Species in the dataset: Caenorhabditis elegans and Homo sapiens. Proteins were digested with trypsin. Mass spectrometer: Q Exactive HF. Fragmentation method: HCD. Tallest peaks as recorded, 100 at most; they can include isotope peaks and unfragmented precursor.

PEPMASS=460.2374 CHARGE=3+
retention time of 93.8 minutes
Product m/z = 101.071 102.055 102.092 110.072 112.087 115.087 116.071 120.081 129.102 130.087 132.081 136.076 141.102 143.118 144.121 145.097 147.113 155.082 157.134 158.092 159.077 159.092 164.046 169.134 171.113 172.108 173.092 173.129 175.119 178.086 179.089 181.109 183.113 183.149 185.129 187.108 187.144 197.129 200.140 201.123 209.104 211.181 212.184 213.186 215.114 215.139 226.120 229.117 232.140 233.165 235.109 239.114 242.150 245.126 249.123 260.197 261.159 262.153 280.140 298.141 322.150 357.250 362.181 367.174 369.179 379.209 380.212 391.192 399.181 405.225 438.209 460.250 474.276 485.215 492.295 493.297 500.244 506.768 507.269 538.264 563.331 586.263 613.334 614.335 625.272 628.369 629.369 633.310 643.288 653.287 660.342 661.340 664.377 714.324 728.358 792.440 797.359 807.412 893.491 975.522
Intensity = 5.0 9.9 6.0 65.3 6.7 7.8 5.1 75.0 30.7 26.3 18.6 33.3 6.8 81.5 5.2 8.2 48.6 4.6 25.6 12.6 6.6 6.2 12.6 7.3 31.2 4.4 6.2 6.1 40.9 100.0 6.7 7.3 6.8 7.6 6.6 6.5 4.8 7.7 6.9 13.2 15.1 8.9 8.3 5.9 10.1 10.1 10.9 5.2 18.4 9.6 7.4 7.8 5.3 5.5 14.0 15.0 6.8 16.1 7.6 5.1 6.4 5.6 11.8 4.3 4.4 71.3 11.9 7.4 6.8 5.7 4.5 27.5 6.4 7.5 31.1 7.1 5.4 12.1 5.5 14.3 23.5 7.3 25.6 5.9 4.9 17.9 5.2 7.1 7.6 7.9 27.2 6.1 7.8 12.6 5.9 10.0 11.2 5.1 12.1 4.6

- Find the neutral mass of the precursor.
  It comes to 1377.690 Da, via (m/z − 1.00728) × 3.

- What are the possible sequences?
  * IDRLDIDFESR (confidence 0.99)

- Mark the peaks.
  {"102.06": "immonium E", "112.09": "immonium R-NH3", "120.08": "immonium F", "158.09": "y1-NH3", "175.12": "y1", "201.12": "a2", "229.12": "b2", "245.13": "y2-NH3", "262.15": "y2", "391.19": "y3", "538.26": "y4", "613.33": "b5", "614.34": "b5 13C", "633.31": "y10^2+", "653.29": "y5"}

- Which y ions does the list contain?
  y1, y2, y3, y4, y5 and y10.

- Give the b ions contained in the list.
  b2 and b5.

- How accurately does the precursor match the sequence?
  Theoretical m/z 460.2369; mass error +1.1 ppm.